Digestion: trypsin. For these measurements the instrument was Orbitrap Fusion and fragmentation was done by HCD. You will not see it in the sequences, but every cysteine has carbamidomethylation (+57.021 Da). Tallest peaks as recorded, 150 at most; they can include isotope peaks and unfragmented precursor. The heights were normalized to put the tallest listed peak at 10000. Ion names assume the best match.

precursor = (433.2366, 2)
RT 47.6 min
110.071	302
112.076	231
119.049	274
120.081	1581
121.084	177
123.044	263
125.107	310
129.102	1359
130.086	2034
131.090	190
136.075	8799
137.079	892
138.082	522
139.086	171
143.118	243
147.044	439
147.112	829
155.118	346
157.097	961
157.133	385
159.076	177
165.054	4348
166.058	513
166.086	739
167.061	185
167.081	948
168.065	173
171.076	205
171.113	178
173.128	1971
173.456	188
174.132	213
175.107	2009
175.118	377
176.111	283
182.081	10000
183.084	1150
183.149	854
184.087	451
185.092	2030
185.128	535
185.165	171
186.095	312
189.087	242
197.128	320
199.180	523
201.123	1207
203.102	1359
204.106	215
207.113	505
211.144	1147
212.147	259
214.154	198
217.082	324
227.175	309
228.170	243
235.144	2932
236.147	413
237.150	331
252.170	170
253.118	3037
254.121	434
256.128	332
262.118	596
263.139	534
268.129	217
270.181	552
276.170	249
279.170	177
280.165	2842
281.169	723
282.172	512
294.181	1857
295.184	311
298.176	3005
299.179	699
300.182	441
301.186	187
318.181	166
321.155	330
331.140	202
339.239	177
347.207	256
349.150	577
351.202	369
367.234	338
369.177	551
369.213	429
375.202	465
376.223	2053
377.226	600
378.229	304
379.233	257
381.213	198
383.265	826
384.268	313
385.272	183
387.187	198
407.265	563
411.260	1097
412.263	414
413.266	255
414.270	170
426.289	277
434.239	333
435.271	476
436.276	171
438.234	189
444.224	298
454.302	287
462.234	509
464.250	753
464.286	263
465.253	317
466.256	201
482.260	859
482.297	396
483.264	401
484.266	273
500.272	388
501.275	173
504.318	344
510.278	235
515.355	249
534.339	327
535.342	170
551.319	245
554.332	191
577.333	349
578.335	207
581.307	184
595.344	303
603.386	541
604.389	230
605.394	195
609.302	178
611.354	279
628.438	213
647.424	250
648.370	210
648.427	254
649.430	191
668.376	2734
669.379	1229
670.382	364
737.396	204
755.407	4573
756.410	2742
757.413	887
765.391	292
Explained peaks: y1 = 182.081 | y2 = 253.118 | b2 = 203.102 | b4 = 387.187 | b5 = 500.272 | b2-H2O = 185.092 | b4-H2O = 369.177 | b5-H2O = 482.260 | b6-H2O = 595.344 | a2 = 175.107 | int PSI-H2O = 280.165 | int PSI = 298.176 | int PSII = 411.260 | int PSIIA = 482.297 | Y immonium = 136.075 | Y immonium+i = 137.079 | a2+i = 176.111 | y1+i = 183.084 | b2-H2O+i = 186.095 | b2+i = 204.106 | y2+i = 254.121 | int PSI-H2O+i = 281.169 | int PSI+i = 299.179 | int PSII+i = 412.263 | b5-H2O+i = 483.264 | b5-H2O+2i = 484.266 | b5+i = 501.275
Proposed sequence: TTPSIIAY - 98%
Mods: none
Elemental formula: C40H64N8O13
Calculated mass: 864.4593 Da
Precursor error: -0.7 ppm
Share of listed intensity explained: 38%
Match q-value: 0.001
Protein match: Chaperone protein DnaK (dnaK, P0A6Z0)
Species: Escherichia coli
Neutral mass: 864.459 Da